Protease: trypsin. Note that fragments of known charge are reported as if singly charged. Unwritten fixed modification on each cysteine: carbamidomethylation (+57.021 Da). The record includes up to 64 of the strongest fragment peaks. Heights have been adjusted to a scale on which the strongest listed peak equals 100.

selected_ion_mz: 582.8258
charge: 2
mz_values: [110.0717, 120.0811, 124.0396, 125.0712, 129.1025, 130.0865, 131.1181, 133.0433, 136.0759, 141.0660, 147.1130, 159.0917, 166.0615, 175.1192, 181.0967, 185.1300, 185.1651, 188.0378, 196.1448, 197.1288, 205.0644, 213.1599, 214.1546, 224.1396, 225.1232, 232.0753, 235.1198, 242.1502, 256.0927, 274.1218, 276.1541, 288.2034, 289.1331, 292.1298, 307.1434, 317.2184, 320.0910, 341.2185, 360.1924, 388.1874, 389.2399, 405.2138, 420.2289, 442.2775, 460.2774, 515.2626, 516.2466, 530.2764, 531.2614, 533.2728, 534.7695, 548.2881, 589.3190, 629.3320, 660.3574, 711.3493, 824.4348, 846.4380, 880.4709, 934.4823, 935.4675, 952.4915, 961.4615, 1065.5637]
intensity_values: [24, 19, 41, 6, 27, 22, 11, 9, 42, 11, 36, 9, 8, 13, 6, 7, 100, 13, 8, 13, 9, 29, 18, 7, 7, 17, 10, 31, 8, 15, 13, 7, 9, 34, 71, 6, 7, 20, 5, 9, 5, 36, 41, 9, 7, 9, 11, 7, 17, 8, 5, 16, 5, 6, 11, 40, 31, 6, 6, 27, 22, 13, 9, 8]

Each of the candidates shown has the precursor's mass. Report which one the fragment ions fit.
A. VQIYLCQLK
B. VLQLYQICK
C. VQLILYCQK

B.

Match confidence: confident
Fragment ions:
y1-H2O+ 129.1025
y1-NH3+ 130.0865
immonium C(cam) 133.0433
immonium Y 136.0759
y1+ 147.1130
a2+ 185.1651
b2+ 213.1599
int. LQ-CO 214.1546
int. LQ 242.1502
int. IC 274.1218
y2-H2O+ 289.1331
int. YQ 292.1298
y2+ 307.1434
b3+ 341.2185
int. QLY 405.2138
y3+ 420.2289
y4-H2O+ 530.2764
y4-NH3+ 531.2614
int. QLYQ 533.2728
y4+ 548.2881
y5+ 711.3493
y6+ 824.4348
y7-NH3+ 935.4675
y7+ 952.4915